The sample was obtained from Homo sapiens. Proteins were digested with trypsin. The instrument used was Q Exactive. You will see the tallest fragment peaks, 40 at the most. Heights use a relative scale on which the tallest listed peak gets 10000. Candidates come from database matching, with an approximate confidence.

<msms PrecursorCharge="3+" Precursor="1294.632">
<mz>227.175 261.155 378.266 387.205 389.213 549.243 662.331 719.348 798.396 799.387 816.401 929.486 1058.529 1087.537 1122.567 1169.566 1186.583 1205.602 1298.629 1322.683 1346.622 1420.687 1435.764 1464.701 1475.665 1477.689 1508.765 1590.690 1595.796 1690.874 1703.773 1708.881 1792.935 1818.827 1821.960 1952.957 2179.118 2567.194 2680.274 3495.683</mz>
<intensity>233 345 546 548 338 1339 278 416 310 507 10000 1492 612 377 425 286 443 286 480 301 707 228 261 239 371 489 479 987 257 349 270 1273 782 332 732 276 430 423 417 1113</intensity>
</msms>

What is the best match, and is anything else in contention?
ILC(cam)PGGEGFRPNPITVILEDIDEC(cam)QELPGLC(cam)QGGK
P(correct): 99%

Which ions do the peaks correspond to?
261.155 y3 +GGK; 389.213 y4 +Q; 549.243 y5 +C(cam); 662.331 y6 +L; 719.348 y7 +G; 816.401 y8 +P; 929.486 y9 +L; 1058.529 y10 +E; 1186.583 y11 +Q; 1346.622 y12 +C(cam); 1475.665 y13 +E; 1590.690 y14 +D; 1703.773 y15 +I; 3495.683 y32; 227.175 b2 +IL; 387.205 b3 +C(cam); 1087.537 b10; 1298.629 b12 +PN; 1508.765 b14 +PI; 1708.881 b16 +TV; 1821.960 b17 +I; 2179.118 b20 +LED; 1169.566 y11-NH3; 2680.274 y24-H2O; 1690.874 b16-H2O

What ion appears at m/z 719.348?
m/z 719.348 is labelled y7, which refers to the last 7 residues (GLCQGGK), charge 1+.

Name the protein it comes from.
Fibrillin-1 (FBN1, P35555), residues 1587 to 1621.

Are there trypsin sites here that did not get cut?
No site was missed.

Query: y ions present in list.
y3, y4, y5, y6, y7, y8, y9, y10, y11, y12, y13, y14, y15 and y32.